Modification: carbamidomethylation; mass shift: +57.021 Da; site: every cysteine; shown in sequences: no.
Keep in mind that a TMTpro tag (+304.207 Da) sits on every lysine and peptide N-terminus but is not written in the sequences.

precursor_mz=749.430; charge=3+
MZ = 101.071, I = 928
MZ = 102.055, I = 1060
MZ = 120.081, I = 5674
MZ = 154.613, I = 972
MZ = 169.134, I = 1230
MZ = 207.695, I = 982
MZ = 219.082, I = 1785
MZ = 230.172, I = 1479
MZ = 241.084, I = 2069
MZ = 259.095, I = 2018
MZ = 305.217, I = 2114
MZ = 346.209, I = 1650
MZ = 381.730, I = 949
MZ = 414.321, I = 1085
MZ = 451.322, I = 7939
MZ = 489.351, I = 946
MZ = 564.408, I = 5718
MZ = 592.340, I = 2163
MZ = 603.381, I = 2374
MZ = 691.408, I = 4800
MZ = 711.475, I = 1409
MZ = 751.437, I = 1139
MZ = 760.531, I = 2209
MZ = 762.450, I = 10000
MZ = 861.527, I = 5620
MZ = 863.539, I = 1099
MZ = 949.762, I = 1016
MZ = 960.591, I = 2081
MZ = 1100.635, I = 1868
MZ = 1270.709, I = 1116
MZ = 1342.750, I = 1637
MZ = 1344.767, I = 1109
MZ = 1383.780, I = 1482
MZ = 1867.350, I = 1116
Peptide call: TWVAVVEEETSFLK (almost certain, 99%)
Molecular formula: C92[13C]14H166N18[15N]4O30
Share of listed intensity explained: 65%
Cleavages seen: 8 of 13
Protein: Protein p13 MTCP-1 (Mtcp1, Q60945)
Taxon: Mus musculus
Measured neutral mass: 2245.268 Da
Assignments:
102.055,immonium E
120.081,immonium F
241.084,internal EE-H2O
259.095,internal EE
305.217,intact tag
451.322,y1+
564.408,y2+
592.340,b2+
691.408,b3+
711.475,y3+
762.450,b4+
861.527,b5+
960.591,b6+

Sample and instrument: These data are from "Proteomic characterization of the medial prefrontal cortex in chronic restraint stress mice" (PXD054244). In terms of species, the sample is from Mus musculus. Recorded for this sample: material: medial prefrontal cortex. Enzymatic digestion was performed using trypsin. The mass spectrometer used for acquisition was Orbitrap Fusion Lumos.